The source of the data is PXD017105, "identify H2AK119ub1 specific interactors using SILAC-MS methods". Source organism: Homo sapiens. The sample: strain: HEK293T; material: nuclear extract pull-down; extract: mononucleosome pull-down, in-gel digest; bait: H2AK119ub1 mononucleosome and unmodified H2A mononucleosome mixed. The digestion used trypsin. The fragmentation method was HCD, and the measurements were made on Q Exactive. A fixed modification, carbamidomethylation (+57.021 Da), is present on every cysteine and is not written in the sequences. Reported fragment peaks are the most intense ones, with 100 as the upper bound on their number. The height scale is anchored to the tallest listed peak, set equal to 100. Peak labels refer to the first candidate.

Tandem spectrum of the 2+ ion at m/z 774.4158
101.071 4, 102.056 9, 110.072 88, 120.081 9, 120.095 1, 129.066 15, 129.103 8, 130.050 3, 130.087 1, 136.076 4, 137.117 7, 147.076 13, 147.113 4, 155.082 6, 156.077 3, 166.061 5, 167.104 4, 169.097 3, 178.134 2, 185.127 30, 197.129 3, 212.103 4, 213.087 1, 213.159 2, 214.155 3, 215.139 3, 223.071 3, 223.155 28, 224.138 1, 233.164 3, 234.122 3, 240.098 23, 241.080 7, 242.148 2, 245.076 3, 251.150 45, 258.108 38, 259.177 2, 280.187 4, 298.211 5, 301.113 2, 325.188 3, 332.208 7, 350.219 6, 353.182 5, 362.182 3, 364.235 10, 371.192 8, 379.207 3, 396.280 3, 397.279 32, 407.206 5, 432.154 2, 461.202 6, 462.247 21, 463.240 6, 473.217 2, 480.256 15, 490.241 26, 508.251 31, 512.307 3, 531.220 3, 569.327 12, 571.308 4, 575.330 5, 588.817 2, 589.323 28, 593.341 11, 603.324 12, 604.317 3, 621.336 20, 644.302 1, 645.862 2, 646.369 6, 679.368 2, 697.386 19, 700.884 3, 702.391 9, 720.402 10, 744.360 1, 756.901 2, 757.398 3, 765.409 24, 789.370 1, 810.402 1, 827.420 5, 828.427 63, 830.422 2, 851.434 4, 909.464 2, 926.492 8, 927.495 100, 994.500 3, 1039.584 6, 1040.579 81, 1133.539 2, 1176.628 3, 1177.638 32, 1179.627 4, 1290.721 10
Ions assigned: 185.127 (y(1) +R[Label:13C(6)15N(4)]); 298.211 (y(2) +I); 397.279 (y(3) +V); 512.307 (y(4) +D); 569.327 (y(5) +G); 697.386 (y(6) +Q); 828.427 (y(7) +M); 927.495 (y(8) +V); 1040.579 (y(9) +L); 1177.638 (y(10) +H); 589.323 (y(10)^2); 1290.721 (y(11) +L); 645.862 (y(11)^2); 258.108 (b(2) +EQ); 371.192 (b(3) +L); 508.251 (b(4) +H); 621.336 (b(5) +L); 720.402 (b(6) +V); 700.884 (y(12)-H2O^2); 240.098 (b(2)-H2O); 241.080 (b(2)-NH3); 353.182 (b(3)-H2O); 490.241 (b(4)-H2O); 603.324 (b(5)-H2O); 702.391 (b(6)-H2O); 1133.539 (b(10)-H2O); 102.056 (a(1)); 480.256 (a(4)); 593.341 (a(5)); 765.409 (precursor-H2O^2); 213.159 (internal-LV); 214.155 (internal-QL-CO); 223.155 (internal-LH-CO); 242.148 (internal-QL); 251.150 (internal-LH); 301.113 (internal-QGD); 350.219 (internal-HLV); 364.235 (internal-LHL); 379.207 (internal-QLH); 432.154 (internal-MQGD); 101.071 (Q immonium); 110.072 (H immonium)
ID: EQLHLVMQGDVIR[Label:13C(6)15N(4)]
Conf.: high, 99%
Competing matches: none in contention
Calculated monoisotopic mass: 1546.8165 Da; Explained intensity: 78%; Bond coverage: 11 of 12; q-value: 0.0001; Source protein: Myb-binding protein 1A (MYBBP1A, Q9BQG0); Species: Homo sapiens; Neutral mass: 1546.817 Da